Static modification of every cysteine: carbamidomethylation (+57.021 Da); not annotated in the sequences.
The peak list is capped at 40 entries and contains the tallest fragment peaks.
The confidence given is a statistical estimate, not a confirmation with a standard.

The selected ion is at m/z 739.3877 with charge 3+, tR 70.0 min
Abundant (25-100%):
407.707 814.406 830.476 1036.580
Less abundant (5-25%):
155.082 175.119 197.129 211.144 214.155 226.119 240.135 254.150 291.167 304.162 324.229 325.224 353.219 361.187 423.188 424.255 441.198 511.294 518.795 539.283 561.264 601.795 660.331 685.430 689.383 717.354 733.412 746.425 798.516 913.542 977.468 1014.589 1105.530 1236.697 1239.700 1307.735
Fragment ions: {"internal PG": 155.08, "y1": 175.12, "b2": 211.14, "internal PGA": 226.12, "internal PGV": 254.15, "y2": 304.16, "b3": 324.23, "y8++": 407.71, "y5": 561.26, "y12++": 601.80, "y6": 660.33, "b6": 685.43, "y7": 717.35, "b7": 798.52, "y8": 814.41, "b8": 913.54, "y9": 977.47, "b9": 1014.59, "y11": 1105.53, "b12": 1239.70}
Leading candidate: LPIITFIDTPGAYPGVGAEER (90%)
Mods: none
Calculated monoisotopic mass: 2215.1525 Da
Share of listed intensity explained: 59%
Bond coverage: 14 of 20
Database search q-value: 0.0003
Species: Photorhabdus laumondii
Observed mass: 2215.141 Da
Probably mixed in: QLDTVPAAIASLPHIVEAVGSK [z=3] - y3 291.17, y7 689.38, y10 1036.58, y12 1236.70, y13 1307.74

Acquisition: The sample under study is from Photorhabdus laumondii. Digestion protease: trypsin. Instrument = Q Exactive.